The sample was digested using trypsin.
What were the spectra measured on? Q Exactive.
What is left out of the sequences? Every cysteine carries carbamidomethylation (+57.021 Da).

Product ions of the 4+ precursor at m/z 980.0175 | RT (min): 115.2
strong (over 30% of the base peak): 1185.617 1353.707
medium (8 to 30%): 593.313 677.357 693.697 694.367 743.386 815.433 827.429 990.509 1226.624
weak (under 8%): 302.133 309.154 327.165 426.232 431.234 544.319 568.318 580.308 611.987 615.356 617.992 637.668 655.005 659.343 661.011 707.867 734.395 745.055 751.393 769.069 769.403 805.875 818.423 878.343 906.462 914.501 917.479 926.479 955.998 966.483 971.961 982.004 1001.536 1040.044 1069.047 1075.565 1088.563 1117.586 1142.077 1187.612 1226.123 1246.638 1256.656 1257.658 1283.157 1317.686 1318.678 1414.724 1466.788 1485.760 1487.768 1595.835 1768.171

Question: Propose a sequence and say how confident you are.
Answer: APPPPQSSSKPTAPAAPAPTQVATAELPAPSSVAEALQQR (99%)

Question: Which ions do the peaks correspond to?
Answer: 1353.707 (y13), 1185.617 (y11), 827.429 (b18++), 593.313 (y11++), 990.509 (b21++), 743.386 (b16++), 677.357 (y13++), 815.433 (y7), 1226.624 (b26++ iso1), 1040.044 (b22++), 327.165 (PTQ internal), 615.356 (y5), 1226.123 (b26++), 309.154 (PTQ-H2O internal), 1466.788 (y14), 1075.565 (b23++), 914.501 (y8), 707.867 (b15++), 1246.638 (b13), 1001.536 (y9), 982.004 (b21-NH3++), 431.234 (y3), 1485.760 (b16), 1257.658 (y12 iso1), 544.319 (y4), 1414.724 (b15), 926.479 (b20++), 302.133 (TAE internal), 1595.835 (y15), 1256.656 (y12), 1088.563 (y10), 917.479 (b20-H2O++), 818.423 (b18-H2O++), 426.232 (PTQV internal)

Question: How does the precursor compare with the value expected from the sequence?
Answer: A theoretical m/z of 980.0155 puts the error at +2.0 ppm.

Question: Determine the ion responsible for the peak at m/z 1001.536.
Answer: mz=1001.536; ion=y9; description=the last 9 residues (SVAEALQQR), charge 1+